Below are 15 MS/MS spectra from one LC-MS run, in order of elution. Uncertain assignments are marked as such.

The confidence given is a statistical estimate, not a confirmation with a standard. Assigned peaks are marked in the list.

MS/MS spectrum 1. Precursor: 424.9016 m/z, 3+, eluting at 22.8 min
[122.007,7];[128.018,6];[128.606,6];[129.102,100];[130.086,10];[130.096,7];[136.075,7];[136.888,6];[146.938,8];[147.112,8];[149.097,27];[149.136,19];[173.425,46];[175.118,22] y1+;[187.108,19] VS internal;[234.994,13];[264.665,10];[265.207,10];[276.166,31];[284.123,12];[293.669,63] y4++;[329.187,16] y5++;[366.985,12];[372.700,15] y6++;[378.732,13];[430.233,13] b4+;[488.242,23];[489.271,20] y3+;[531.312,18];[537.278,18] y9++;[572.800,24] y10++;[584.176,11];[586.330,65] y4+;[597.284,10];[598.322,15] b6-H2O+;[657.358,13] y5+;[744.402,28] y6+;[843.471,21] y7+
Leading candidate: KATEVSAPQK[Carboxymethyl]R
Conf.: more likely than not, 70%

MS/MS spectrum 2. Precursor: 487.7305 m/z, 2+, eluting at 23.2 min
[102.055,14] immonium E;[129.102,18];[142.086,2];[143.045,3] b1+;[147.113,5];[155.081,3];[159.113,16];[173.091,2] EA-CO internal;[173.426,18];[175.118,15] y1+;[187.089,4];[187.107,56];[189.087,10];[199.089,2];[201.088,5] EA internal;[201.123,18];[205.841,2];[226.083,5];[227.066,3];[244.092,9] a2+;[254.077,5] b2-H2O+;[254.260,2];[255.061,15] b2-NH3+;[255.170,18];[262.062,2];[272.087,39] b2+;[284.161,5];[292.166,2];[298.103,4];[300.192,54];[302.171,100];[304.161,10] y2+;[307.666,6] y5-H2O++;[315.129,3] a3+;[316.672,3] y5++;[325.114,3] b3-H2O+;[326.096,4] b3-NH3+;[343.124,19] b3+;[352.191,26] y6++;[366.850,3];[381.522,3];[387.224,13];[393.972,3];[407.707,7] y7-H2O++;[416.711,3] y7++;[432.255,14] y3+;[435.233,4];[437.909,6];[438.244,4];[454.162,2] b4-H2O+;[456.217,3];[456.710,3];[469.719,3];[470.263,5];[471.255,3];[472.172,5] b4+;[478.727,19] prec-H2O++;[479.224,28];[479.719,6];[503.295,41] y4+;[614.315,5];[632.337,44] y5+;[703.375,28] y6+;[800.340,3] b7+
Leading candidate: [Formyl]-NEAEAKER
Conf.: more likely than not, 75%

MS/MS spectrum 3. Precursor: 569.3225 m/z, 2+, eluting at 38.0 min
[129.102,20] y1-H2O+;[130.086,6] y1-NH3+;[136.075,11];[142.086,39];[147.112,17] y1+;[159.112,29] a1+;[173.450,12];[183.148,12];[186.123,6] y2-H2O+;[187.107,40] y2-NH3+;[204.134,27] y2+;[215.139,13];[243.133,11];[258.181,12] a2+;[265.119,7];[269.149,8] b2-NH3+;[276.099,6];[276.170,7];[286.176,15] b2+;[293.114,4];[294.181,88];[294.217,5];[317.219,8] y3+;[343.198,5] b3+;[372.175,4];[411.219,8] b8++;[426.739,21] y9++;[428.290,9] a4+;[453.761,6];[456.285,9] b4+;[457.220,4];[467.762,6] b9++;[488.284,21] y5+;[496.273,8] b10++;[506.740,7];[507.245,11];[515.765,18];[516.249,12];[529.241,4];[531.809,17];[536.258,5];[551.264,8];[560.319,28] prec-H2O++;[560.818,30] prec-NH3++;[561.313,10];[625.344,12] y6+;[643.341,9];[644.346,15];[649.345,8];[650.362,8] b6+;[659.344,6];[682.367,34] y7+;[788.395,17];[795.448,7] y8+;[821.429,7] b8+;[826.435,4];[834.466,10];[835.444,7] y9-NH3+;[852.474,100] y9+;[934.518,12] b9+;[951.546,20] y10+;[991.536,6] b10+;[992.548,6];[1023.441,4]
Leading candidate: K[Carboxymethyl]VGLGHGNLGK
Conf.: more likely than not, 75%

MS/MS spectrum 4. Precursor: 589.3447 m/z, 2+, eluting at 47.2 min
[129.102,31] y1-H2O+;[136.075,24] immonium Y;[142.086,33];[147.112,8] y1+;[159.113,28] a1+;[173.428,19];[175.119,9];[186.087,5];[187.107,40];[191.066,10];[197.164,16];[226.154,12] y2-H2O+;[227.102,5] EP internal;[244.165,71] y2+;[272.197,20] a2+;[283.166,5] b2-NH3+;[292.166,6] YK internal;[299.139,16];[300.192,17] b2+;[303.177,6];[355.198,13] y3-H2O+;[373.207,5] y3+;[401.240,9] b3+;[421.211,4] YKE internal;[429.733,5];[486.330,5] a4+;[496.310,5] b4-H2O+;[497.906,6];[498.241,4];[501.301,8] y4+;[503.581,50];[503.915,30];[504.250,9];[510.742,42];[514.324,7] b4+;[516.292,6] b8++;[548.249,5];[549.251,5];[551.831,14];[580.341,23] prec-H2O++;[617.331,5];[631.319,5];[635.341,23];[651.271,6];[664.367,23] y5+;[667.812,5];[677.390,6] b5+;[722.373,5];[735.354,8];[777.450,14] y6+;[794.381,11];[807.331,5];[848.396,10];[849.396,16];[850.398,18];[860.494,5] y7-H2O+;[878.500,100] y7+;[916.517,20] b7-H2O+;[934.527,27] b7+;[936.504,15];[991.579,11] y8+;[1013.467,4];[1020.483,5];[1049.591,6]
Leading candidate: K[Carboxymethyl]ITIYKEPK
Conf.: more likely than not, 75%

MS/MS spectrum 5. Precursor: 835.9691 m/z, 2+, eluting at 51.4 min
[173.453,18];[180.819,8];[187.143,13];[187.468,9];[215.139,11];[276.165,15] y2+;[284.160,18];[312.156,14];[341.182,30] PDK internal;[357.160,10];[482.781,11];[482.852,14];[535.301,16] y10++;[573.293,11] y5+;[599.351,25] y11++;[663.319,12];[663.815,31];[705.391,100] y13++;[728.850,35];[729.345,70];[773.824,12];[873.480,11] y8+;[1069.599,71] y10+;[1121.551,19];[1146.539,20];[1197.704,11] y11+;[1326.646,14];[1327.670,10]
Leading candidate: IFPDKPVTAKPAETR selected as M+1
Conf.: highly likely, 90%
Elemental formula: C76H124N20O22
Order not shown by the fragments: I1-F2, P3-D4, P6-V7, T8-K10, P11-E13, T14-R15

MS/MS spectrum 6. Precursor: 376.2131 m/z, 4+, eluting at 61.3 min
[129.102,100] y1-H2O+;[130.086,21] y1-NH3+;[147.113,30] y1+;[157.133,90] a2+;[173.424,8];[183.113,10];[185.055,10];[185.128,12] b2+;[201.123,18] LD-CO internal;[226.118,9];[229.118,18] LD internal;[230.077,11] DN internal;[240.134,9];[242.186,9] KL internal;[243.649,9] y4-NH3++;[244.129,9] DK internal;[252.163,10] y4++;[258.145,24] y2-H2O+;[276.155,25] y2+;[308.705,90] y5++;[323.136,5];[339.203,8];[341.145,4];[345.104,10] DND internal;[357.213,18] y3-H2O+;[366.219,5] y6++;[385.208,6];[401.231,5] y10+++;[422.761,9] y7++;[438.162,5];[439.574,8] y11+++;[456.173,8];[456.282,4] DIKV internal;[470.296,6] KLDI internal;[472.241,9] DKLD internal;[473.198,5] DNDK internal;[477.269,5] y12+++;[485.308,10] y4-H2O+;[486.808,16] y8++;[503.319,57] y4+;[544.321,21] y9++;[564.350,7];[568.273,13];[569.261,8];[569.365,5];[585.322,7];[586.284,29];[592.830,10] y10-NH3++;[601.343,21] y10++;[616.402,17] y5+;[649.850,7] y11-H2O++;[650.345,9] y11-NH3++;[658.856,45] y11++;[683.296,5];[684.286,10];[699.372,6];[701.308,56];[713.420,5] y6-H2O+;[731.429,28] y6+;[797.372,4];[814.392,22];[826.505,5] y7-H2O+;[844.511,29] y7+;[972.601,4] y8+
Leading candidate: ALDNDKLDIKVEK selected as M+1
Conf.: almost certain, 99%
Elemental formula: C65H113N17O23
Order not shown by the fragments: K10-V11

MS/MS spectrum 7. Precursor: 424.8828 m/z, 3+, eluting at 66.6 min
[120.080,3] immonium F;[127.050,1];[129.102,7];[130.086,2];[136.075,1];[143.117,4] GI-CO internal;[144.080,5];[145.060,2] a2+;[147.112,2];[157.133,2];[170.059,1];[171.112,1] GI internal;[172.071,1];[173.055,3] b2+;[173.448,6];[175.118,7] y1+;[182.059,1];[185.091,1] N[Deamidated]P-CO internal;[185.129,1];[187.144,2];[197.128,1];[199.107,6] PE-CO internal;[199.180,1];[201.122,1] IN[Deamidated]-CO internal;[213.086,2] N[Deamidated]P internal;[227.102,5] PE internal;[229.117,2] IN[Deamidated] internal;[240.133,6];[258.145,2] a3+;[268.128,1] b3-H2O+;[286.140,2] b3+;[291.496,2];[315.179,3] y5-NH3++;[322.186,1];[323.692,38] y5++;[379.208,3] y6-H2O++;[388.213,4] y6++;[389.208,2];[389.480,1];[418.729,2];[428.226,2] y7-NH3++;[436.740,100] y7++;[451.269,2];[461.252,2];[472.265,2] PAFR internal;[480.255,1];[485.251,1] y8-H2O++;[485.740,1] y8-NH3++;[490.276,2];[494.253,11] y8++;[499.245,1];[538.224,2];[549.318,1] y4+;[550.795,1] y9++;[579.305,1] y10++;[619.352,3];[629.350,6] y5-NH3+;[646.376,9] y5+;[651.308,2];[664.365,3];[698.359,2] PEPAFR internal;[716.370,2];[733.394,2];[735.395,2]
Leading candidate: DGIN[Deamidated]PEPAFRR
Conf.: almost certain, 99%
Elemental formula: C55H85N17O18
Protein: L-2-amino-thiazoline-4-carboxylic acid hydrolase (WMQ36_19635, A0ABV1D9Y3)
Protein positions: 40-50
Order not shown by the fragments: A8-R10

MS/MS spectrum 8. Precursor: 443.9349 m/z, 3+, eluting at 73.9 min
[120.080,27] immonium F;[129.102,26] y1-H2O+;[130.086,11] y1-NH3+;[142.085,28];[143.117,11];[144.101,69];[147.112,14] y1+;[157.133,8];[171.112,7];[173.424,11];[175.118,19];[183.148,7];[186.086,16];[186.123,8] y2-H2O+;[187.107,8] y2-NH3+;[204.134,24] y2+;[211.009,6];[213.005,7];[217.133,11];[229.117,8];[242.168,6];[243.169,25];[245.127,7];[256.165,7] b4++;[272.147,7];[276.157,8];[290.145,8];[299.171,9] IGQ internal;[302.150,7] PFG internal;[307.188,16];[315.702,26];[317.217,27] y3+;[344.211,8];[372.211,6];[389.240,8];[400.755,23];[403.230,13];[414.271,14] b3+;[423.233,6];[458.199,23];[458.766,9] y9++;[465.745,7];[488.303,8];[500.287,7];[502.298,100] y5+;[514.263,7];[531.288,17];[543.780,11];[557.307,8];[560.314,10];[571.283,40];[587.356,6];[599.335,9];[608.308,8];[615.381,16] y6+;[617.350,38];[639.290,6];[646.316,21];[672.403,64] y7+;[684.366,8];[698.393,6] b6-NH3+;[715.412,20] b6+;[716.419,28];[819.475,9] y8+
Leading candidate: K[Carboxymethyl]KVPFGIGQIGK
Conf.: about even, 45%
Other candidates: KK[Carboxymethyl]VPFGIGQIGK, less likely, 30%
The peaks do not settle the modification site.

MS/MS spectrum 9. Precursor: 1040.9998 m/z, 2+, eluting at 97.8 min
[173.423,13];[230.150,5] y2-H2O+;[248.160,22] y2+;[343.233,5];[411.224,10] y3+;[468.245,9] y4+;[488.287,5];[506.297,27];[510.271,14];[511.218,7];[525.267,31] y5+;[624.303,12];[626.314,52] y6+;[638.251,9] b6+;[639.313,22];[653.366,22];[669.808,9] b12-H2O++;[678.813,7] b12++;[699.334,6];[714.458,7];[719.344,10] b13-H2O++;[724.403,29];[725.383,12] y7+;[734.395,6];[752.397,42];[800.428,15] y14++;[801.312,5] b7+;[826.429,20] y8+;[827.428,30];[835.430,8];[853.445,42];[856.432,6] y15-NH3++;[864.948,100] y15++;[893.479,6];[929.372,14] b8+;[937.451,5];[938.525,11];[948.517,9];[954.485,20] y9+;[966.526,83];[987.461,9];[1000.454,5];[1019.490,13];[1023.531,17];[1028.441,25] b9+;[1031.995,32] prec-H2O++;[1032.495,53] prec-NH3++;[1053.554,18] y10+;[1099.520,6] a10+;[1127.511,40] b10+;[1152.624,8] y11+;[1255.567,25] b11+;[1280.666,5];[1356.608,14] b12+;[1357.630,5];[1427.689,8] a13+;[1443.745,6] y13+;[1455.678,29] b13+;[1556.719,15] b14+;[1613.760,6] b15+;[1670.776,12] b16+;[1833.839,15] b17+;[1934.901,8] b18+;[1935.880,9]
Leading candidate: AGSDERYQVVQTVTGGYTK plus a sodium ion in place of a proton (+21.982 Da), site not determined
Conf.: highly likely, 90%
Protein: Glucan-binding YG repeat protein (ABID13_002364, A0ABV2FXG7)
Protein positions: 466-484

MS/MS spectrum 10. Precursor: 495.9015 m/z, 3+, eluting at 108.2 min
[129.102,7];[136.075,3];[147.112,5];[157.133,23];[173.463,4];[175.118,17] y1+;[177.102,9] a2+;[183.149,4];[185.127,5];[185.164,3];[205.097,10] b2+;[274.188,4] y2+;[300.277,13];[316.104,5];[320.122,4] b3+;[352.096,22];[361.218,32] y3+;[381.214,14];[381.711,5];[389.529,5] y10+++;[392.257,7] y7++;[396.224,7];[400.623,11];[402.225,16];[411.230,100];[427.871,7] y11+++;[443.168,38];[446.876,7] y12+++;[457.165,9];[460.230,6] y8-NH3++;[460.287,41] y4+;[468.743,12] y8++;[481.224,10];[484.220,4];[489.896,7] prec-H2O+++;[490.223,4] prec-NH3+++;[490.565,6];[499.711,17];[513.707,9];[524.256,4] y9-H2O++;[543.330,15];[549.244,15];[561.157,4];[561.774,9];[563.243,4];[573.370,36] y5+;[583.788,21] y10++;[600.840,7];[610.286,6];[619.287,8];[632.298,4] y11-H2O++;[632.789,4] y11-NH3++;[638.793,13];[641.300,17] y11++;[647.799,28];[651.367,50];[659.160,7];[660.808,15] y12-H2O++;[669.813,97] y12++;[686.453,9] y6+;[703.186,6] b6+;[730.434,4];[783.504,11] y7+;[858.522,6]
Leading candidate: FGDTEDPLLVSVR with a calcium ion in place of two protons (+37.947 Da) (unlocalised)
Conf.: highly likely, 90%

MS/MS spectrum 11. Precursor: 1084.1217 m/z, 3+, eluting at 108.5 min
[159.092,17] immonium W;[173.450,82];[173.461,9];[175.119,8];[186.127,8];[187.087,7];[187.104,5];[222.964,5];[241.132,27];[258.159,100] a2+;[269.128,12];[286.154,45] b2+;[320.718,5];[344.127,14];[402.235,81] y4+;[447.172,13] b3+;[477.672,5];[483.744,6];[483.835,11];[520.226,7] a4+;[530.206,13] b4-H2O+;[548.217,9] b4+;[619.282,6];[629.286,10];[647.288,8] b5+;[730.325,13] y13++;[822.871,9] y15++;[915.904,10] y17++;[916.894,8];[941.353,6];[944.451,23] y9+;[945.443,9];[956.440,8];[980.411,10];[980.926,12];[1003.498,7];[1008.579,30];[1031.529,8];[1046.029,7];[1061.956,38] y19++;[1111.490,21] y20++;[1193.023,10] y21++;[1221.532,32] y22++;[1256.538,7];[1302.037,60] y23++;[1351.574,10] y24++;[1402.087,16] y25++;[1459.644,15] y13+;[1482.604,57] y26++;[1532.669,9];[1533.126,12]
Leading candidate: WVC[+58.0055]TVC[+58.0055]GYVYEGENAPEKC[+58.0055]PQC[+58.0055]GVPASK selected as M+1
Conf.: highly likely, 90%

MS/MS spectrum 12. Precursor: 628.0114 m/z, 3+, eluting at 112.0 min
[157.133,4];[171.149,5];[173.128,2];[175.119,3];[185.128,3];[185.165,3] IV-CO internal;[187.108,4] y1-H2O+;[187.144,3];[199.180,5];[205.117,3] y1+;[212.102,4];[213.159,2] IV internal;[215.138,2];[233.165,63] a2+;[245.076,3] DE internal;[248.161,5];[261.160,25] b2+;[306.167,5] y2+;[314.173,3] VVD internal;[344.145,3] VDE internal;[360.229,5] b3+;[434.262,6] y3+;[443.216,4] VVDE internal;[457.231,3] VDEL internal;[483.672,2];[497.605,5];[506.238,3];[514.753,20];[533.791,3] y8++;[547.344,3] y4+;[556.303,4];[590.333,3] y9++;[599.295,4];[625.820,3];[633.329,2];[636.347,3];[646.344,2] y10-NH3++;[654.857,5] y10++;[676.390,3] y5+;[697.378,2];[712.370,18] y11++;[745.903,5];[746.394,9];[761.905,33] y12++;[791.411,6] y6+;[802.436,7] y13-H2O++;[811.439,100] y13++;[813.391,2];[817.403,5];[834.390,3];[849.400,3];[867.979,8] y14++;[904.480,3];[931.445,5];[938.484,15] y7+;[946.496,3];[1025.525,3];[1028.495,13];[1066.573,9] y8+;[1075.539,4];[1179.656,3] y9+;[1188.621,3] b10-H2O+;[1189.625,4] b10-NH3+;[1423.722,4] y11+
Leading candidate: FIVVDELKFDEIKTK[Carboxymethyl]
Conf.: more likely than not, 70%

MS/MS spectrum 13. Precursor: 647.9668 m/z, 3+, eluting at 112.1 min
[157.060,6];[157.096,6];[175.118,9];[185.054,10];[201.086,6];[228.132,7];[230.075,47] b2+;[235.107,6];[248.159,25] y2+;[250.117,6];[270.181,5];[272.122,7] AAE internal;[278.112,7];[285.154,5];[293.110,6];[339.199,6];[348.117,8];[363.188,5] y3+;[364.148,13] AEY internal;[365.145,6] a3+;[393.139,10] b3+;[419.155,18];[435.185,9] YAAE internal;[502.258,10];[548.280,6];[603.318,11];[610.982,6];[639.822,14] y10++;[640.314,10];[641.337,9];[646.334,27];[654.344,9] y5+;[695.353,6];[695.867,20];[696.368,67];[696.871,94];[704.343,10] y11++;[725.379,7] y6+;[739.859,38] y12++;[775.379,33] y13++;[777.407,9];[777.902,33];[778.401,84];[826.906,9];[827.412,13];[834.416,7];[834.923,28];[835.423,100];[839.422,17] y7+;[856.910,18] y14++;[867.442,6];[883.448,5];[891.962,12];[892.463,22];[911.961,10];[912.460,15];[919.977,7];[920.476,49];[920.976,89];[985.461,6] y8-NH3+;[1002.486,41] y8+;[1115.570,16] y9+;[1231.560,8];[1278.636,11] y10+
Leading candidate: NN[Deamidated]YAAEYIYNAYKDTK
Conf.: more likely than not, 70%
Other candidates: N[Deamidated]NYAAEYIYNAYKDTK, less likely, 30%
The peaks do not settle the modification site.

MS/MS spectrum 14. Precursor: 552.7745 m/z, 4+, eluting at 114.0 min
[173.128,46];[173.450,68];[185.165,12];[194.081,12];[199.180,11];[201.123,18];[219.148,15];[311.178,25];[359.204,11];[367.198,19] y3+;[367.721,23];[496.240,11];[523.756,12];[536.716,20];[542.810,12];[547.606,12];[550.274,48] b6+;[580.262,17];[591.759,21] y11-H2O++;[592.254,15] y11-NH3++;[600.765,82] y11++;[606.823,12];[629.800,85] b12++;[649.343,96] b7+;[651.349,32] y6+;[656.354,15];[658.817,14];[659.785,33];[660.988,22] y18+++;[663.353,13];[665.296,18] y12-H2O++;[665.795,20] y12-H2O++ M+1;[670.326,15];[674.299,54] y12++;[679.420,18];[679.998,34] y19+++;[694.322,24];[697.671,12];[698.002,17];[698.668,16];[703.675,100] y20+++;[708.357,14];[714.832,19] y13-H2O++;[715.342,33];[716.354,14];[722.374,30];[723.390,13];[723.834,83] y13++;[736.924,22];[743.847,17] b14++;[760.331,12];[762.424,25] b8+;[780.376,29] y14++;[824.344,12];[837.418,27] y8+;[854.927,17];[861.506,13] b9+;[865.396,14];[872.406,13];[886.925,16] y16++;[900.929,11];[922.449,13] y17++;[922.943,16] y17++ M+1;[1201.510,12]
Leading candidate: VAGHANVLVFPDLDAGNIGYK and a calcium ion in place of two protons (+37.947 Da), position not fixed by the fragments
Conf.: highly likely, 90%

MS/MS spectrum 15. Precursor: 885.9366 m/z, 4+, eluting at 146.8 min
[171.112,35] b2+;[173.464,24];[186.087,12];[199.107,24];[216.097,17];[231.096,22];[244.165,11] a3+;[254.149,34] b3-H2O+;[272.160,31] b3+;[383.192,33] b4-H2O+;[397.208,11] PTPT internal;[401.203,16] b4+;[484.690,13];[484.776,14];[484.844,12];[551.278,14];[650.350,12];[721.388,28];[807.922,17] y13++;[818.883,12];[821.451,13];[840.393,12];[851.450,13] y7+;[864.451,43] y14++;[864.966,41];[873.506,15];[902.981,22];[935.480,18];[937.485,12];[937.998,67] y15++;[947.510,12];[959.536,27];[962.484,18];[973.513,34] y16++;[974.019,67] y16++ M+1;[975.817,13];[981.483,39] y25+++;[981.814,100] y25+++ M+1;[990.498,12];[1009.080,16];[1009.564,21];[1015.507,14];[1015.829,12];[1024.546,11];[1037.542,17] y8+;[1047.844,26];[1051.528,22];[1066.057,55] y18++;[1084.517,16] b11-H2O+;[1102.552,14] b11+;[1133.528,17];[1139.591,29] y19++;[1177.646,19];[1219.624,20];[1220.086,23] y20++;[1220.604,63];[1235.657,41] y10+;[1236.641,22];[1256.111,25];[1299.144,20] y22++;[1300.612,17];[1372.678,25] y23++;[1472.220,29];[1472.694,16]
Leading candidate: GITEPTPTFSAC[+58.0055]FGQAFLELHPTK[+58.0055]YAEELVK
Conf.: less likely, 35%

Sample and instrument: Study of urolithin metabolism by gut Enterocloster species. Cultures of E. asparagiformis, E. citroniae and E. pacaense were treated with urolithin M6 or DMSO vehicle, and untargeted proteomics was used to find proteins induced by the urolithin, leading to a 10-hydroxy urolithin dehydroxylase operon (uxd). Experimental condition: material: cell lysate; treatment: vehicle (DMSO); time: 4 h. Digestion: trypsin. Analysis was carried out on Orbitrap Fusion.